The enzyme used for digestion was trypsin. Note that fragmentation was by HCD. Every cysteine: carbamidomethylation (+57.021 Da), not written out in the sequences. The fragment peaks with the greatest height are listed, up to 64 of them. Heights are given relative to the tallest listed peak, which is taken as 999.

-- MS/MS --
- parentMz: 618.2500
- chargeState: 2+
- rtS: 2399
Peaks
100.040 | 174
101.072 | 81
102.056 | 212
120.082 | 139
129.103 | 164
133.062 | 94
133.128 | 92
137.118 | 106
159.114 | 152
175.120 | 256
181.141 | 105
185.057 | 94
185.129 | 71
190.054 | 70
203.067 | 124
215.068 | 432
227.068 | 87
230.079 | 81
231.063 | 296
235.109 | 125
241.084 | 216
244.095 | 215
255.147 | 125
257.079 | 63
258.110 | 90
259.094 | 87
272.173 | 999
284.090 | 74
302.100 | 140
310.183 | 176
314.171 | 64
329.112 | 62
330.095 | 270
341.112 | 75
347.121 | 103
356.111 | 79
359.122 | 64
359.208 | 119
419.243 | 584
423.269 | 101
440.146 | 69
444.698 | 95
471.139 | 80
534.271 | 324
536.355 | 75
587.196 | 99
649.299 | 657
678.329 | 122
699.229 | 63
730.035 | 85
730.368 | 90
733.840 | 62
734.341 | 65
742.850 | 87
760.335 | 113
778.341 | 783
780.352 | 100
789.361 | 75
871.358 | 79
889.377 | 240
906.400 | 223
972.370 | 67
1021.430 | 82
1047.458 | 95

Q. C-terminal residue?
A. Arginine, symbol R.

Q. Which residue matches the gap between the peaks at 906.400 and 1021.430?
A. A residue mass of 115.027, that of aspartate (D), matches the observed gap of 115.030.

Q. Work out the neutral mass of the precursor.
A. Neutral mass = 2 × (m/z − 1.00728) = 1234.485 Da.

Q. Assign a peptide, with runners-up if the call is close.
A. (+42.01)-GDDQEDDFPR
Confidence: very high

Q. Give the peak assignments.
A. 100.04 -> b1; 101.07 -> immonium Q; 102.06 -> immonium E; 120.08 -> immonium F; 175.12 -> y1; 203.07 -> int DD-CO; 215.07 -> b2; 231.06 -> int DD; 244.10 -> int DQ; 255.15 -> y2-NH3; 258.11 -> int QE; 272.17 -> y2; 302.10 -> a3; 330.10 -> b3; 359.12 -> int DDQ; 419.24 -> y3; 440.15 -> b4-H2O; 444.70 -> y7-H2O++; 534.27 -> y4; 587.20 -> b5; 649.30 -> y5; 760.34 -> y6-H2O; 778.34 -> y6; 889.38 -> y7-NH3; 906.40 -> y7; 1021.43 -> y8

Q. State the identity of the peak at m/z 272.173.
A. Ion: y2. m/z: 272.173. Corresponds to the last 2 residues (PR), charge 1+.